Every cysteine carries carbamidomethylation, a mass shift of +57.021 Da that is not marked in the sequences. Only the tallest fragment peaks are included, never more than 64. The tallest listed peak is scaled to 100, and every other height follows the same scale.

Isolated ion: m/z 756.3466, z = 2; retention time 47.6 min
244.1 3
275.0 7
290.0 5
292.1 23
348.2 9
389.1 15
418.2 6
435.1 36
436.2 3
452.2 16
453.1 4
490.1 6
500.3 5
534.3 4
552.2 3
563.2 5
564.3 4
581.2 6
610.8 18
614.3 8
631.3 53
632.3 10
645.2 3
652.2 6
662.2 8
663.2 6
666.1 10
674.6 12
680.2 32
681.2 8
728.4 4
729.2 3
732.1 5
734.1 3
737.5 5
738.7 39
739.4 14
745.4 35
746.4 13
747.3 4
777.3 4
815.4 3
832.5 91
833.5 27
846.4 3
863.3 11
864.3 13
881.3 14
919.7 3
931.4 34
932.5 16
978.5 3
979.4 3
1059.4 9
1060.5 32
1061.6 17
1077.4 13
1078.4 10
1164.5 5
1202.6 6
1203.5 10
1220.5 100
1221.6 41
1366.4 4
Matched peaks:
y_3: 348.2
y_4: 435.1
y_5: 534.3
y_6: 631.3
y_7: 745.4
y_8: 832.5
y_9: 931.4
y_10: 1060.5
y_11: 1220.5
y_11^2+: 610.8
y_12^2+: 674.6
b_2: 292.1
b_3: 452.2
b_4: 581.2
b_5: 680.2
b_7: 881.3
b_8: 978.5
b_9: 1077.4
b_10: 1164.5
y_2-NH3: 244.1
y_4-NH3: 418.2
y_6-NH3: 614.3
y_7-NH3: 728.4
y_8-NH3: 815.4
y_11-H2O: 1202.6
y_11-NH3: 1203.5
b_2-NH3: 275.0
b_4-H2O: 563.2
b_5-H2O: 662.2
b_7-H2O: 863.3
b_7-NH3: 864.3
b_9-H2O: 1059.4
a_5: 652.2
y_4 iso1: 436.2
b_3 iso1: 453.1
y_6 iso1: 632.3
b_5 iso1: 681.2
y_7 iso1: 746.4
y_8 iso1: 833.5
y_9 iso1: 932.5
y_10 iso1: 1061.6
b_9 iso1: 1078.4
y_11 iso1: 1221.6
ID: YQCEVSNPVSSNK [confident]
Mods: only the fixed ones
Precursor mass error: +4.3 ppm
Intensity explained: 84%
Bond coverage: 10 of 12
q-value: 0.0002
Organism: Canis lupus

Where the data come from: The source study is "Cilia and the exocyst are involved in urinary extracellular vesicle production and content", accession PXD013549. Species of origin: Canis lupus familiaris. Recorded for this sample: strain: MDCK; material: extracellular vesicles from conditioned medium; medium: MEM with 5% exosome-depleted FBS; extract: ultracentrifugation pellet, tryptic digest. Proteins were proteolysed with trypsin. Acquired on LTQ Orbitrap Elite. The fragment scans are low resolution (about ±0.5 m/z).